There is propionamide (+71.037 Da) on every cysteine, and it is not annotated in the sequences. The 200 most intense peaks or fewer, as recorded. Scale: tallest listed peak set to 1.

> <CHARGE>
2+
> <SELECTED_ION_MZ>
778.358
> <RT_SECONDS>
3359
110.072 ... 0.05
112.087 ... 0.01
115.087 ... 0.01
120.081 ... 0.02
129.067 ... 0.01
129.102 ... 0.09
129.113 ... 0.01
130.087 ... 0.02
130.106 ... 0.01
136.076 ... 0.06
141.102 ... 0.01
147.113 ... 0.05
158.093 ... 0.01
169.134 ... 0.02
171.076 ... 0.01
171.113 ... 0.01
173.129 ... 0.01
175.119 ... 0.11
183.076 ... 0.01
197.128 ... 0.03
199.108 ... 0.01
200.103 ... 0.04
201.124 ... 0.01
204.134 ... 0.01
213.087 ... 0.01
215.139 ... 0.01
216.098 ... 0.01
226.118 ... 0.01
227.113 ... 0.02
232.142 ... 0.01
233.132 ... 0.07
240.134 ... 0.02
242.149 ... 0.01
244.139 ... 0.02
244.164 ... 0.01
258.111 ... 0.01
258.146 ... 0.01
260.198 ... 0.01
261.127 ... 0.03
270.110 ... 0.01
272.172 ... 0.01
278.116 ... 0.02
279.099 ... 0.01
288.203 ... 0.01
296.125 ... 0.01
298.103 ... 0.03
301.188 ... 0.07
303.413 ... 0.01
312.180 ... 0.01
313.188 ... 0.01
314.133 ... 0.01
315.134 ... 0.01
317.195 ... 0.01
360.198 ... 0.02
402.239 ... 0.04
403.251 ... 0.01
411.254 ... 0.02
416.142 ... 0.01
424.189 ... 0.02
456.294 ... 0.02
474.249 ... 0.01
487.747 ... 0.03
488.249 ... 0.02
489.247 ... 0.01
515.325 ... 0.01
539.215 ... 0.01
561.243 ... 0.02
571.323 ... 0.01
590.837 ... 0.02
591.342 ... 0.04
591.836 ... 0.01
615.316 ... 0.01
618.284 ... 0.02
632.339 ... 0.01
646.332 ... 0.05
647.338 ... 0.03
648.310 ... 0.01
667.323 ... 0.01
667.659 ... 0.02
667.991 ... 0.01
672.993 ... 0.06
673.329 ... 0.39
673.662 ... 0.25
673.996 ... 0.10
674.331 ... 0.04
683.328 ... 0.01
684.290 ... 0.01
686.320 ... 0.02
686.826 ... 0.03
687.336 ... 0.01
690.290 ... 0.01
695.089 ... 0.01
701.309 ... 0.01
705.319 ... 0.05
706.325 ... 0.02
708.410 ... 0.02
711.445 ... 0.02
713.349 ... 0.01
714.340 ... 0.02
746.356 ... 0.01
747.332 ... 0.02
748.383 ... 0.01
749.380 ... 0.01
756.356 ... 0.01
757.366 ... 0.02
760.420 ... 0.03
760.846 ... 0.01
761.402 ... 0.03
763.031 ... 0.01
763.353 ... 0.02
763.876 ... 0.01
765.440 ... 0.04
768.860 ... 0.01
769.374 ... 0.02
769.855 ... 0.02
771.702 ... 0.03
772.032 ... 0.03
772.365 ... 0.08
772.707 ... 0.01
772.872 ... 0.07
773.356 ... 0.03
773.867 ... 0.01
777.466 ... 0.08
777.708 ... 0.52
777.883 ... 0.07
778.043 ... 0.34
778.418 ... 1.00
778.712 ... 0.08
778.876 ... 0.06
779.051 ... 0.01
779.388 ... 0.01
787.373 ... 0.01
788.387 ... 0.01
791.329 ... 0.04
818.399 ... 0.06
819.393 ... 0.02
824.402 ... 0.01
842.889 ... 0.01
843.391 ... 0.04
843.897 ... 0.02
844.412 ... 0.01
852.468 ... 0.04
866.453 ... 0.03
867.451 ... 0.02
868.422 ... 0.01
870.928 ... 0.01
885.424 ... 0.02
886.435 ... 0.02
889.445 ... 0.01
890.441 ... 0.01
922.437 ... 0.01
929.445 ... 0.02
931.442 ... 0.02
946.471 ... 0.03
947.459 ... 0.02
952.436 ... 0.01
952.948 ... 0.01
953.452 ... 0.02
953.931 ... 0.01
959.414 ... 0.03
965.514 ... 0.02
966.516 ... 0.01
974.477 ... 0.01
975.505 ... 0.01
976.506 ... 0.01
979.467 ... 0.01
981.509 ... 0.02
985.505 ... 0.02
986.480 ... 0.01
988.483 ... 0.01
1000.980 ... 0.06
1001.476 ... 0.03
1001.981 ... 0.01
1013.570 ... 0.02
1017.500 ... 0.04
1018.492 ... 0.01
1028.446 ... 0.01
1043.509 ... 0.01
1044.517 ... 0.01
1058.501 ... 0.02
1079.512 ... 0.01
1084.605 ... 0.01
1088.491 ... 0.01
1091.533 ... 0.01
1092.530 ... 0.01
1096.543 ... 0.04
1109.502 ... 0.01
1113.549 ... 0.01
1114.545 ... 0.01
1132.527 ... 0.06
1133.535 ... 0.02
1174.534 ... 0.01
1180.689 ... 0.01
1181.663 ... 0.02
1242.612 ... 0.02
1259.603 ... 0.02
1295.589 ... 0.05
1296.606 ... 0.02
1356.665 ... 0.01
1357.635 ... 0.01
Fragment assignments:
m/z 175.12: y1 +R
m/z 232.14: y2 +G
m/z 360.20: y3 +Q
m/z 618.28: y5 +EE
m/z 705.32: y6 +S
m/z 818.40: y7 +L
m/z 946.47: y8 +Q
m/z 1017.50: y9 +A
m/z 1132.53: y10 +D
m/z 1295.59: y11 +Y
m/z 261.13: b2 +M[Oxidation]L
m/z 424.19: b3 +Y
m/z 539.22: b4 +D
m/z 158.09: y1-NH3
m/z 929.45: y8-NH3
m/z 197.13: b2-CH4SO
m/z 233.13: a2
m/z 746.36: precursor-CH4SO^2+
m/z 112.09: immonium R-NH3
m/z 129.11: immonium R
m/z 136.08: immonium Y
m/z 706.33: y6 M+1
m/z 1133.54: y10 M+1
Plausible peptides:
1) M[Oxidation]LYDAQLSEEQGR (0.99)
Elemental formula: C64H102N18O25S
Monoisotopic mass: 1554.6984 Da
Intensity explained: 11%
Cleavages seen: 10 of 12
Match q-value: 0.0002
From protein: A-kinase anchor protein 9 (AKAP9, Q99996)
Position in protein: 3282-3294
Taxon: Homo sapiens
Measured neutral mass: 1554.701 Da
Order not fixed by the main ion series: M1-L2

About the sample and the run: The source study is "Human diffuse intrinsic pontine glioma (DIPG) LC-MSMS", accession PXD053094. The sample was obtained from Homo sapiens. Recorded for this sample: material: anti-Flag immunoprecipitate from whole-cell lysate; extract: Flag affinity pull-down, SDS-PAGE gel bands. Enzyme used for proteolysis: trypsin. Instrument: Q Exactive HF, HCD.